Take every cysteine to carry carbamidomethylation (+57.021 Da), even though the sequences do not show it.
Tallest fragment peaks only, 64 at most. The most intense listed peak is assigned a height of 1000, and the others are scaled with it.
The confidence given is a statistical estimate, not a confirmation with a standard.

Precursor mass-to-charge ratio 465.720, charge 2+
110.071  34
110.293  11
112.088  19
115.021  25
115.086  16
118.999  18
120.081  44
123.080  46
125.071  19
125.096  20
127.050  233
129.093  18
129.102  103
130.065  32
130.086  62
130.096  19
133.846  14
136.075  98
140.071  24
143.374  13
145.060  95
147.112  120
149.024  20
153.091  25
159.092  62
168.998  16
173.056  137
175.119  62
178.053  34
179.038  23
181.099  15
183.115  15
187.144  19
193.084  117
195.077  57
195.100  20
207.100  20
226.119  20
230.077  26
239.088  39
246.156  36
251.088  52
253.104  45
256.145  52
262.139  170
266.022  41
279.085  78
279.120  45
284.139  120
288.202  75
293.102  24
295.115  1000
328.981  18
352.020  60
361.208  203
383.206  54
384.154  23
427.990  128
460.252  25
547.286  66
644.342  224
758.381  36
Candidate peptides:
  GDNPWVDK (prob. 0.99)
Modified residues: none; Intensity explained: 31%; Cleavages seen: 6 of 7; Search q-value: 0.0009; Protein match: Elongation factor Tu (tuf, P33171); Position in protein: 191-198; Order taken from the database: G1-D2
Peak identities: 129.102 (y1-H2O); 130.086 (y1-NH3); 145.060 (a2); 147.112 (y1); 159.092 (imm W); 173.056 (b2); 262.139 (y2); 361.208 (y3); 383.206 (int. PWV); 384.154 (b4); 547.286 (y4); 644.342 (y5); 758.381 (y6)

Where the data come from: Organism(s): Synechococcus elongatus PCC 7942 = FACHB-805. Enzymatic digestion was performed using trypsin. Tandem mass spectra were obtained on Q Exactive. Fragment peaks have been charge-reduced to 1+ wherever their charge could be determined.